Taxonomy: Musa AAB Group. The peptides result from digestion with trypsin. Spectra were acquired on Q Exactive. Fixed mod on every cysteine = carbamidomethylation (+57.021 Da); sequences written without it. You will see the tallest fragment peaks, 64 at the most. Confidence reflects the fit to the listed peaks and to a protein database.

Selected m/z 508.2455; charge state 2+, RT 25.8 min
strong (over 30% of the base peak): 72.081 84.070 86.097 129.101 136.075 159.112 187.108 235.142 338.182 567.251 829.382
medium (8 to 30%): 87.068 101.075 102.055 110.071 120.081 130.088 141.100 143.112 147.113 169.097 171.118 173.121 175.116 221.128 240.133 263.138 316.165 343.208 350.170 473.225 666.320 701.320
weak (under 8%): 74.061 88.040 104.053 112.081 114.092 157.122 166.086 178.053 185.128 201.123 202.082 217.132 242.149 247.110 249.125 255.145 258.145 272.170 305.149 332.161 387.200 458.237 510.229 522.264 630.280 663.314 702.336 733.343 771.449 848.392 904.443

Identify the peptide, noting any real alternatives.
- SVYVGGDYR - 99%

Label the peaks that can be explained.
m/z 72.08: immonium V
m/z 88.04: immonium D
m/z 136.08: immonium Y
m/z 159.11: a2
m/z 169.10: b2-18
m/z 175.12: y1
m/z 187.11: b2
m/z 235.14: internal VY-28
m/z 263.14: internal VY
m/z 332.16: b3-18
m/z 338.18: y2
m/z 350.17: b3
m/z 510.23: y4
m/z 567.25: y5
m/z 666.32: y6
m/z 829.38: y7

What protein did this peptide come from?
(wild Malaysian banana) hypothetical protein (GSMUA_218680.1, A0A8D6ZP42, Musa acuminata), residues 314 to 322 (not unique: other genes encoding it, 1).

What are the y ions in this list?
y1, y2, y4, y5, y6 and y7.

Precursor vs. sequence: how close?
Theoretical m/z 508.2458; mass error -0.6 ppm.

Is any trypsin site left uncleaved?
No missed cleavages.